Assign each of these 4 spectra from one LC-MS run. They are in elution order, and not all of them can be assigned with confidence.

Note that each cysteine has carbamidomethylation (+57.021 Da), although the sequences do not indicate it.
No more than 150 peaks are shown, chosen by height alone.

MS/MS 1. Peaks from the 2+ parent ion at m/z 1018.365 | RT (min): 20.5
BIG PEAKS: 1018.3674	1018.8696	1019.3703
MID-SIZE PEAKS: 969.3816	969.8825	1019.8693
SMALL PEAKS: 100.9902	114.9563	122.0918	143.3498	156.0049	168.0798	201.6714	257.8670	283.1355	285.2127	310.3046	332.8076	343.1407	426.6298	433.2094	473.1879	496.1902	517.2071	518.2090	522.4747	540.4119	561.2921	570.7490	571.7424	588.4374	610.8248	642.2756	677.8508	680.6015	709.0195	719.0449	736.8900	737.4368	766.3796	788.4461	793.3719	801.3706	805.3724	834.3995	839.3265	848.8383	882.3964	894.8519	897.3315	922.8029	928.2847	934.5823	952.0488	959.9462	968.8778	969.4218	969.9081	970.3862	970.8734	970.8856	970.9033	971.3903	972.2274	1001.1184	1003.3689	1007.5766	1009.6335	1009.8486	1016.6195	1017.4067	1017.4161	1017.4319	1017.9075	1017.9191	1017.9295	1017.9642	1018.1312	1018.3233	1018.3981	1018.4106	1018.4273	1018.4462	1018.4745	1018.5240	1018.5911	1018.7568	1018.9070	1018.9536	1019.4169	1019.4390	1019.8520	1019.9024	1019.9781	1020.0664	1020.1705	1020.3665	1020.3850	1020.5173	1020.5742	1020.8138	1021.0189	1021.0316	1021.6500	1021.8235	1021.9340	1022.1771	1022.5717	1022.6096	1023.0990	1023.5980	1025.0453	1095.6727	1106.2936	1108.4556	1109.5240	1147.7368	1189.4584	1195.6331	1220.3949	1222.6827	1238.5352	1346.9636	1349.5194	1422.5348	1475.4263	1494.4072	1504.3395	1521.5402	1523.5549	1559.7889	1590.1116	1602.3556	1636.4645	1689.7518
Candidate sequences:
1. NECIS[Phospho]EDMGDEDKEER (90%)
Modified residues: phosphorylation on S5 | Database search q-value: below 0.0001 | Species: Homo sapiens | Precursor neutral mass: 2034.715 Da
Marked peaks:
y3 433.2094
b4 517.2071
y4 561.2921
y6 805.3724
b15-NH3^2 922.8029
b7 928.2847
prec-H3PO4^2 969.3816
prec-H3PO4^2+i 969.8825
prec-H3PO4^2+2i 970.3862
prec-H3PO4^2+3i 970.8856
prec-NH3^2 1009.8486
prec^2 1018.3674
y9 1108.4556
b12 1475.4263

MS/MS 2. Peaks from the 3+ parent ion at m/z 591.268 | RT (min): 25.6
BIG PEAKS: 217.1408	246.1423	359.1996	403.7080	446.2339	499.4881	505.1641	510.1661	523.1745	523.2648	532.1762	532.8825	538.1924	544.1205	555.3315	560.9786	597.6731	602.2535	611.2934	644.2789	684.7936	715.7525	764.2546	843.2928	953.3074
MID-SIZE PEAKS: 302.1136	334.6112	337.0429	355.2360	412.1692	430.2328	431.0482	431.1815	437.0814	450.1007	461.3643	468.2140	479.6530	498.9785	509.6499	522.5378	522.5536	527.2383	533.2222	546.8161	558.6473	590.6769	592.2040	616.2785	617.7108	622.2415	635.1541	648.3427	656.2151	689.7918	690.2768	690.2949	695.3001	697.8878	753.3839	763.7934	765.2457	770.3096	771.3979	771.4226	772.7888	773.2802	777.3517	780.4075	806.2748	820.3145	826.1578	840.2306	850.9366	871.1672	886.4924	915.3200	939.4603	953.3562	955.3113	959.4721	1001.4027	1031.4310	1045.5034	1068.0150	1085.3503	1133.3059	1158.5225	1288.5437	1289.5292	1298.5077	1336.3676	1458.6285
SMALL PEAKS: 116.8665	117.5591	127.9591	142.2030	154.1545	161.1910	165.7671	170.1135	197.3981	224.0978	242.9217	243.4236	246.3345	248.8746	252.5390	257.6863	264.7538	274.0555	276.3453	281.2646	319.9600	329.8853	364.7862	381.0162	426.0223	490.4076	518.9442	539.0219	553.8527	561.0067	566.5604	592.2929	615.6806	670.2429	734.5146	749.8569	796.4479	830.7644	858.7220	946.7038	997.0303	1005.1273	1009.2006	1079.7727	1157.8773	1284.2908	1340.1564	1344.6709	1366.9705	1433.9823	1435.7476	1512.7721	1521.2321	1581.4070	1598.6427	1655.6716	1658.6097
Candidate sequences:
1. INSAVY[Phospho]SADESLSAHK (55%)
Precursor neutral mass: 1770.782 Da
Marked peaks:
y5 555.3315
y11^2 644.2789
y12-H2O^2 684.7936
y7-H2O 753.3839
y7 771.3979
y9-H2O 939.4603
b9 1001.4027

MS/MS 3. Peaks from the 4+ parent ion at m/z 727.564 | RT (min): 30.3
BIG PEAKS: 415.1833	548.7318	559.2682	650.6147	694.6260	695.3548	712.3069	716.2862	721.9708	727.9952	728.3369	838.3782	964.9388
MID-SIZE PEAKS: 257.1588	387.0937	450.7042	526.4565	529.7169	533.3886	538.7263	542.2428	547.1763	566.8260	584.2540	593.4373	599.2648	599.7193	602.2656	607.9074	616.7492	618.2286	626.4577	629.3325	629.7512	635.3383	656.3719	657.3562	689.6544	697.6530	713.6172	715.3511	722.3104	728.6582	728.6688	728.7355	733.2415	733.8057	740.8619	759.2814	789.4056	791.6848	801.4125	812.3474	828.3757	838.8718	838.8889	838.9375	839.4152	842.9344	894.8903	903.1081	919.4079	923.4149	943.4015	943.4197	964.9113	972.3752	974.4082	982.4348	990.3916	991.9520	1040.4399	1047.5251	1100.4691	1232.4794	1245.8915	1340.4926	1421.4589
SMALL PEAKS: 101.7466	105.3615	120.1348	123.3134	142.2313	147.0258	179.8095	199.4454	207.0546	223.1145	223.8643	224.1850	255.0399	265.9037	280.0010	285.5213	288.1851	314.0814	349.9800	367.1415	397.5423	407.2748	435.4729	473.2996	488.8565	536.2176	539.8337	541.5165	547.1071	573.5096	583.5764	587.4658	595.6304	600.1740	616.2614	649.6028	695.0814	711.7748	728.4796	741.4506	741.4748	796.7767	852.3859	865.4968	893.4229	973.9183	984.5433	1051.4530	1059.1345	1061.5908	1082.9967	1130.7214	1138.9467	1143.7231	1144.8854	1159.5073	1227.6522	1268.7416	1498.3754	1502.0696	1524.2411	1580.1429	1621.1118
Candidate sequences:
1. NKQDDDLNCEPLS[Phospho]PHNIT[Phospho]PEPVSK (65%)
2. NKQDDDLNCEPLSPHNIT[Phospho]PEPVS[Phospho]K (15%)
3. NKQDDDLNCEPLS[Phospho]PHNITPEPVS[Phospho]K (10%)
Same sequence; the site is what is uncertain.
Species: Homo sapiens | Precursor neutral mass: 2906.227 Da
Marked peaks, assuming the first:
b7^2 415.1833
y15^3 602.2656
b10^2 616.7492
y6 656.3719
b6 716.2862
y13-H3PO4^2 740.8619
y14-H3PO4^2 789.4056
b7-NH3 812.3474
y14^2 838.3782
b8 943.4197
y16-H2O^2 973.9183
y16-NH3^2 974.4082
b10 1232.4794

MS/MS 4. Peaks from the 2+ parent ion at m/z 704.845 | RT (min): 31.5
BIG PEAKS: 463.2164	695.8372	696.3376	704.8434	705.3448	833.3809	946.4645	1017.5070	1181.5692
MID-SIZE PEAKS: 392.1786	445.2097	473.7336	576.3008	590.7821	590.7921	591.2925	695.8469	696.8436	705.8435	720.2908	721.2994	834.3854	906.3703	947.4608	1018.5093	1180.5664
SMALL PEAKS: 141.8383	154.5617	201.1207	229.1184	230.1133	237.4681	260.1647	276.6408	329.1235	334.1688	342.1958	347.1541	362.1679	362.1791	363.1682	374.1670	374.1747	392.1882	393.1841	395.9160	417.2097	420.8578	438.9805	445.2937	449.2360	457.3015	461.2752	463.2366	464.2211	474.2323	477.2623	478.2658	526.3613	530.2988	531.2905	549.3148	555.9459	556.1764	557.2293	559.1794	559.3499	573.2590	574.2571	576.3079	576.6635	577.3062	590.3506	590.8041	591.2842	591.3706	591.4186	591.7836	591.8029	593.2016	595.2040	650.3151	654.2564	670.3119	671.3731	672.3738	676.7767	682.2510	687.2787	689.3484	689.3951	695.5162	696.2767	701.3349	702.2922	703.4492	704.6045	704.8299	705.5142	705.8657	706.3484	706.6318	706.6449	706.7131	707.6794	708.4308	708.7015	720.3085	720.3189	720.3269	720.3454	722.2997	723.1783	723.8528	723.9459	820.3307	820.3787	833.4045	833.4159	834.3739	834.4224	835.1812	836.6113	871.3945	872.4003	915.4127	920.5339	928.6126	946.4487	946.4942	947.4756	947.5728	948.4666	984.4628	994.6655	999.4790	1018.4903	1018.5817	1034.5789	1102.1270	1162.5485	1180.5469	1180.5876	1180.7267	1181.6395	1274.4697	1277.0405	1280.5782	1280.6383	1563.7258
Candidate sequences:
1. EVYALLY[Phospho]SDKK (99%)
Modified residues: phosphorylation on Y7 | Species: Homo sapiens | Precursor neutral mass: 1407.675 Da
Marked peaks:
a2 201.1207
b2 229.1184
b3-H2O 374.1747
b3 392.1786
b3+i 393.1841
b4-H2O 445.2097
YALL internal 461.2752
b4 463.2164
b4+i 464.2211
y7^2 473.7336
y7^2+i 474.2323
y4 477.2623
LY[Phospho]SD internal 559.1794
b5 576.3008
b5+i 577.3062
y9^2 590.7821
y9^2+i 591.2842
b6-H2O 671.3731
b6 689.3951
prec-H2O^2 695.8372
prec-H2O^2+i 696.3376
prec-H2O^2+2i 696.8436
y5-H2O 702.2922
prec^2 704.8434
prec^2+i 705.3448
prec^2+2i 705.8435
prec^2+3i 706.3484
y5 720.2908
y6 833.3809
y7 946.4645
y7+i 947.4608
y7+i 947.4756
y7+2i 948.4666
y8-H2O 999.4790
y8 1017.5070
y8+i 1018.5093
y9-H2O 1162.5485
y9 1180.5664

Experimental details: The specimen is from Homo sapiens. The protease here was trypsin.